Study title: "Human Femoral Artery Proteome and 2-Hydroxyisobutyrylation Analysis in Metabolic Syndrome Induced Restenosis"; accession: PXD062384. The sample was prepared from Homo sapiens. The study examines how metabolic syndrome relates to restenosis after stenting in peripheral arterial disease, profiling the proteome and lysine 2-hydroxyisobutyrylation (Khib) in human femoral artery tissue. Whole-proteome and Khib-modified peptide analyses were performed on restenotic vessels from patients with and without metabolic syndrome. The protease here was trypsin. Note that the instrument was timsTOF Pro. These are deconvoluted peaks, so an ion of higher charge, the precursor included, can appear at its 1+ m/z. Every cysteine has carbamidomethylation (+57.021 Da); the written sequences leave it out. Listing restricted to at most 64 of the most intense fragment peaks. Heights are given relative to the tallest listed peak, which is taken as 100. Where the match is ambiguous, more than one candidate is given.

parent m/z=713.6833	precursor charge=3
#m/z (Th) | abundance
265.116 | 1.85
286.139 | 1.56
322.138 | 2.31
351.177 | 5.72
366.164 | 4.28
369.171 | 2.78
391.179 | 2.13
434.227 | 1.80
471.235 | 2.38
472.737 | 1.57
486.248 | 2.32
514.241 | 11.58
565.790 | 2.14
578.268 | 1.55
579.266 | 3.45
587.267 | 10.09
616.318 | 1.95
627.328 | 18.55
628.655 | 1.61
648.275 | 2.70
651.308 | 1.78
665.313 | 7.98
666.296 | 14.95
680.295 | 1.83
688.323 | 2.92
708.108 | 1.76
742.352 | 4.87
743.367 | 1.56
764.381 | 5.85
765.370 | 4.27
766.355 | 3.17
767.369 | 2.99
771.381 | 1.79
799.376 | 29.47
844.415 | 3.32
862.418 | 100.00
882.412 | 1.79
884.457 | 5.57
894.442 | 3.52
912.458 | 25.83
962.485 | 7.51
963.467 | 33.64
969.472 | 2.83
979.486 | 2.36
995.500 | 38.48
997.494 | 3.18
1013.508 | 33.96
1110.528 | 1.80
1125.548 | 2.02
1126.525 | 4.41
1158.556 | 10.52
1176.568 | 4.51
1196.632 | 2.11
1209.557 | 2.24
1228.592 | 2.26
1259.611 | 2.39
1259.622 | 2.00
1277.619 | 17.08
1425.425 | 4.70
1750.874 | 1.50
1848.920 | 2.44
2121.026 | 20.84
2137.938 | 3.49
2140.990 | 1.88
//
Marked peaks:
* 391.179 = y3
* 579.266 = y5
* 666.296 = y6
* 765.370 = y7
* 862.418 = y8
* 963.467 = y9
* 1126.525 = y10
* 351.177 = b3
* 514.241 = b4
* 627.328 = b5
* 742.352 = b6
* 799.376 = b7
* 912.458 = b8
* 1013.508 = b9
* 1176.568 = b10
* 1277.619 = b11
* 648.275 = y6-H2O
* 844.415 = y8-H2O
* 1209.557 = y11-H2O
* 894.442 = b8-H2O
* 995.500 = b9-H2O
* 1158.556 = b10-H2O
* 1259.611 = b11-H2O
* 486.248 = a4
* 771.381 = a7
* 286.139 = int IN[+0.9840]G
* 366.164 = int TYT
* 587.267 = int PVSSTN[+0.9840]
Rank 1: HNVYIN[+0.9840]GITYTPVSSTN[+0.9840]EK - confident
Theoretical neutral mass: 2138.0168 Da
Precursor mass error: +5.3 ppm
Matched intensity: 77%
Backbone bonds with an ion: 13 of 18
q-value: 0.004
Protein: Alpha-2-macroglobulin (A2M, P01023)
Measured neutral mass: 2138.028 Da
Order not shown by the fragments: H1-V3, S15-T16, N17-K19